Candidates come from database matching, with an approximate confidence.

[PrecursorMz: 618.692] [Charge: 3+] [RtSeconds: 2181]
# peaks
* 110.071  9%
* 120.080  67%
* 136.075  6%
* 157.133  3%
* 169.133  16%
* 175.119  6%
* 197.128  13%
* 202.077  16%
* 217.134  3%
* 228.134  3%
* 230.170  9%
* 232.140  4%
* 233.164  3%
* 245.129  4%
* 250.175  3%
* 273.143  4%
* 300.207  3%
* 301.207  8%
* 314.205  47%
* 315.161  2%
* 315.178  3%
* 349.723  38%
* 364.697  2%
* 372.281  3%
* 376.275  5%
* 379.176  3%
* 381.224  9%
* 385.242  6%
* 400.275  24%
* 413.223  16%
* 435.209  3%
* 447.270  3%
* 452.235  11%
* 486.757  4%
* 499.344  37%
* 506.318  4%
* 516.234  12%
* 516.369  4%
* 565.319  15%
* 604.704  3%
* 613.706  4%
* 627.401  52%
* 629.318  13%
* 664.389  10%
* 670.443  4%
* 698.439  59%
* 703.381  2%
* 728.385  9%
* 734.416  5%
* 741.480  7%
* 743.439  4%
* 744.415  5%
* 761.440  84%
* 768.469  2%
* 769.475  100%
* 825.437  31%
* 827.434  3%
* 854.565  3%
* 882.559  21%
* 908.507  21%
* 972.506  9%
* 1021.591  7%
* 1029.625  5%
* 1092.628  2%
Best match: [+229.1629]-AVVQAAIFPVIHM[+15.9949]GR (99%)
Calculated mass: 1853.0548 Da
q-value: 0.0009
Observed mass: 1853.054 Da
Specificity: one end was not made by the enzyme
Stretches of unproven order: none
Annotation: 110.071 is imm(H), 120.080 is imm(F), 169.133 is int. PV-CO, 175.119 is y1, 197.128 is int. PV, 217.134 is int. FP-CO, 228.134 is int. VQ, 230.170 is whole tag, 232.140 is y2, 245.129 is int. FP, 301.207 is b1, 315.161 is y5++, 315.178 is y3-CH4SO, 364.697 is y6++, 372.281 is a2, 379.176 is y3, 381.224 is y7-CH4SO++, 400.275 is b2, 413.223 is y7++, 447.270 is int. PVIH, 452.235 is y4-CH4SO, 486.757 is y8++, 499.344 is b3, 516.234 is y4, 565.319 is y5-CH4SO, 627.401 is b4, 629.318 is y5, 664.389 is y6-CH4SO, 670.443 is a5, 698.439 is b5, 728.385 is y6, 741.480 is a6, 761.440 is y7-CH4SO, 769.475 is b6, 825.437 is y7, 854.565 is a7, 882.559 is b7, 908.507 is y8-CH4SO, 972.506 is y8, 1021.591 is y9-CH4SO, 1029.625 is b8, 1092.628 is y10-CH4SO

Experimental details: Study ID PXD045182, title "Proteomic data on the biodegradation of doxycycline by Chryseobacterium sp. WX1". Sample: Chryseobacterium sp. P567. Conditions of this sample: strain: WX1; material: cells; time: 24 h; medium: doxycycline degradation medium. Protease for the digest: trypsin. Instrument: Orbitrap Exploris 480; fragmentation: HCD.